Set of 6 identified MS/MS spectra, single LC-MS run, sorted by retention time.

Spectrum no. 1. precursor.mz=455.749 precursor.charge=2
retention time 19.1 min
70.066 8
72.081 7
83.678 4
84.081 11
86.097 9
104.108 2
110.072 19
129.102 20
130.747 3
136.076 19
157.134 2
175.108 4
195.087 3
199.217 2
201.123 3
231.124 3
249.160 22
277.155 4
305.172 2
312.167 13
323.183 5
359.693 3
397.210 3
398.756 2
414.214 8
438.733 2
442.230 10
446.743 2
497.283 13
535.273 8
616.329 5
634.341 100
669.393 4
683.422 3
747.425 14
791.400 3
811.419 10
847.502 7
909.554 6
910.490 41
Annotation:
mz,ion
175.108,y2 +GV
312.167,y3 +H
497.283,y5 +GK
634.341,y6 +H
747.425,y7 +L
277.155,b2 +YL
414.214,b3 +H
397.210,b7^2+
359.693,b6-H2O^2+
249.160,a2
446.743,p-H2O^2+
910.490,p
195.087,internal-HG
323.183,internal-HGK
72.081,imm V
84.081,imm K-NH3
86.097,imm L/I
110.072,imm H
136.076,imm Y
Interpretation: YLHGKHGV 0.99

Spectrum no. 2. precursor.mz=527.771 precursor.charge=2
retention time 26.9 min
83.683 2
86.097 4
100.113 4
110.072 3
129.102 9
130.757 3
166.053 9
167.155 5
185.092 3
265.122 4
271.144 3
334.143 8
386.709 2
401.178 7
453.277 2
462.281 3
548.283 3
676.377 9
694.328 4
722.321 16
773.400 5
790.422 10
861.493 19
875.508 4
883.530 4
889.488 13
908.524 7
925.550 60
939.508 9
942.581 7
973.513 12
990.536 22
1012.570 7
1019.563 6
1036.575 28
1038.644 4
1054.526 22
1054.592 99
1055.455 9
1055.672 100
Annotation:
mz,ion
166.053,y1 +M[+15.9949]
265.122,y2 +V
939.508,y7
548.283,b4
676.377,b5 +K
790.422,b6 +N
889.488,b7 +V
875.508,y7-CH4SO
773.400,b6-NH3
386.709,b6-H2O^2+
861.493,a7
86.097,imm L/I
Interpretation: DRIYKNVM[+15.9949] 0.90

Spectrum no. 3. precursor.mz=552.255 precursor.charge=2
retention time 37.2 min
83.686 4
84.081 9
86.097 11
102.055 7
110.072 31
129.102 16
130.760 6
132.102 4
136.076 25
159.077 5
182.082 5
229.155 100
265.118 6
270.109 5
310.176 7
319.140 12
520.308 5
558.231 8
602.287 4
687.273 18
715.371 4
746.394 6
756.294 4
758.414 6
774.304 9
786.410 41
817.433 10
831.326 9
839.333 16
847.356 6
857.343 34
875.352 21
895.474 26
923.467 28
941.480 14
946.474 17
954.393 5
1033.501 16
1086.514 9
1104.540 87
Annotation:
mz,ion
132.102,y1 +L
229.155,y2 +P
558.231,b4
687.273,b5 +E
774.304,b6 +S
875.352,b7 +T
756.294,b6-H2O
857.343,b7-H2O
954.393,b8-H2O
265.118,a2
847.356,a7
86.097,imm L/I
102.055,imm E
110.072,imm H
136.076,imm Y
Interpretation: YEQHESTPL 0.99
Another precursor seems to contribute: ASEASRLAHY/2 at m/z 552.78, with b2 159.077, y1 182.082, y2 319.140, b6 602.287, b7 715.371, y6 746.394, b8 786.410, y7 817.433, b9 923.467, y8 946.474, y9 1033.501

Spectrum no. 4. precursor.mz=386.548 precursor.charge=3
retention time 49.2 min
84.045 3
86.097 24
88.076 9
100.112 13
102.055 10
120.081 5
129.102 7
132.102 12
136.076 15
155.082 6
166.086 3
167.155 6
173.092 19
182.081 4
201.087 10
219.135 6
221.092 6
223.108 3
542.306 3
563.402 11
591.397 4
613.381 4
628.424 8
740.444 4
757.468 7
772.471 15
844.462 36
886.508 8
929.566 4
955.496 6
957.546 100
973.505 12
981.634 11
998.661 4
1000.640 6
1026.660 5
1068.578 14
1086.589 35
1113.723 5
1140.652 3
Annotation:
mz,ion
132.102,y1 +L
628.424,y5
757.468,y6 +E
886.508,y7 +E
957.546,y8 +A
1086.589,y9 +E
201.087,b2 +AE
740.444,y6-NH3
1068.578,y9-H2O
173.092,a2
84.045,imm E-H2O
86.097,imm L/I
102.055,imm E
Interpretation: AEAEELRARL 0.99

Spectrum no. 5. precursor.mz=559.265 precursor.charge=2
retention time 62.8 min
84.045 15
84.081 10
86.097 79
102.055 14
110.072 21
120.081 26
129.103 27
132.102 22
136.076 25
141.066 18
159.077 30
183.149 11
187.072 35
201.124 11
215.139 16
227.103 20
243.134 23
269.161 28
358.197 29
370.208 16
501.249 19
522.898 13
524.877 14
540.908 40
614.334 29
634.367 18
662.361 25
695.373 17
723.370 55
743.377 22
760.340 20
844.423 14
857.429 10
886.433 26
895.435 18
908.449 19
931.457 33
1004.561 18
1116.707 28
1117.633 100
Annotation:
mz,ion
132.102,y1 +L
269.161,y2 +H
370.208,y3 +T
501.249,y4 +M
614.334,y5 +L
743.377,y6 +E
844.423,y7 +T
931.457,y8 +S
187.072,b2 +GE
159.077,a2
84.045,imm E-H2O
86.097,imm L/I
102.055,imm E
110.072,imm H
Interpretation: GESTELMTHL 0.99

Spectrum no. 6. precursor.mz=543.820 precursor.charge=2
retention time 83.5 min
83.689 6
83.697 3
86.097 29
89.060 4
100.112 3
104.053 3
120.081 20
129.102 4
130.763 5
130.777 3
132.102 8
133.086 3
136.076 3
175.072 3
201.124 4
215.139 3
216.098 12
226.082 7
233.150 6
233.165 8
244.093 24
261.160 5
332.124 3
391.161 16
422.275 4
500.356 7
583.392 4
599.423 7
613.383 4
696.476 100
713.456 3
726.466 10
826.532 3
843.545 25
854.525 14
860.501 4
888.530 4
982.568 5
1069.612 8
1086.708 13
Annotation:
mz,ion
132.102,y1 +L
500.356,y4 +IVR
599.423,y5 +V
696.476,y6 +P
843.545,y7 +F
422.275,y7^2+
244.093,b2 +NE
391.161,b3 +F
226.082,b2-H2O
216.098,a2
86.097,imm L/I
120.081,imm F
Interpretation: NEFPVIVRL 0.99

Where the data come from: Sample organism: Homo sapiens. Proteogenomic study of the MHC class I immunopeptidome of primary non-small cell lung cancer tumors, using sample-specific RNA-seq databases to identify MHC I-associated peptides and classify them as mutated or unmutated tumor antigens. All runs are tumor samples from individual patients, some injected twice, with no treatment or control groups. The sample: material: lung tumor tissue; clinical group: non-small cell lung carcinoma; extract: MHC class I immunoprecipitation (W6/32), eluted peptides. A protease was not used on the sample before the peptides were measured. The mass spectrometer used for acquisition was orbitrap.